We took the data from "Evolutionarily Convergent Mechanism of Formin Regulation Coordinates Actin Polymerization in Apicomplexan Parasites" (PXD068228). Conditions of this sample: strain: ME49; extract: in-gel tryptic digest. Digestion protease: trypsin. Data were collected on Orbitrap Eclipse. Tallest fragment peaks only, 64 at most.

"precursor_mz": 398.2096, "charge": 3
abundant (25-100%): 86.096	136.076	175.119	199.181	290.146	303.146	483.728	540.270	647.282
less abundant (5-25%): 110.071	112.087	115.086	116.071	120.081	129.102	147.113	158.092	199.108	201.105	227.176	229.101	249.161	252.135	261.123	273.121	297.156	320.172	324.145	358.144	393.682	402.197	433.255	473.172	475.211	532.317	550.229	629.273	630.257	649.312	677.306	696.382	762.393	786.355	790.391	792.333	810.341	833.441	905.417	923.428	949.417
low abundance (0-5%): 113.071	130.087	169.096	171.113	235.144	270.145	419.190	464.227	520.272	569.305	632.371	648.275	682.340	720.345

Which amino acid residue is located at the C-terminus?
Arginine, written R.

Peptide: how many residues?
Length: 9 residues.

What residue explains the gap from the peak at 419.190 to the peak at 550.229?
With a residue mass of 131.040, methionine (M) matches the gap of 131.039.

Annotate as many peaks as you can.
[(86.096, "imm(L/I)"), (112.087, "imm(R-NH3)"), (136.076, "imm(Y)"), (158.092, "y1-NH3"), (175.119, "y1"), (199.181, "a2"), (201.105, "internal PM-CO"), (227.176, "b2"), (229.101, "internal PM"), (273.121, "y2-NH3"), (290.146, "y2"), (320.172, "internal YR"), (324.145, "y5^2"), (358.144, "internal PME"), (393.682, "y6-NH3^2"), (402.197, "y6^2"), (419.190, "y3"), (433.255, "internal LYR"), (473.172, "internal PMED"), (475.211, "y7-NH3^2"), (483.728, "y7^2"), (540.270, "y8^2"), (550.229, "y4"), (629.273, "y5-H2O"), (630.257, "y5-NH3"), (647.282, "y5"), (786.355, "y6-NH3"), (949.417, "y7-NH3")]

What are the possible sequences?
LLYRPMEDR (0.99)

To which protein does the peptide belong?
Prohibitin (TGME49_243950, A0A125YRG3), residues 94 to 102.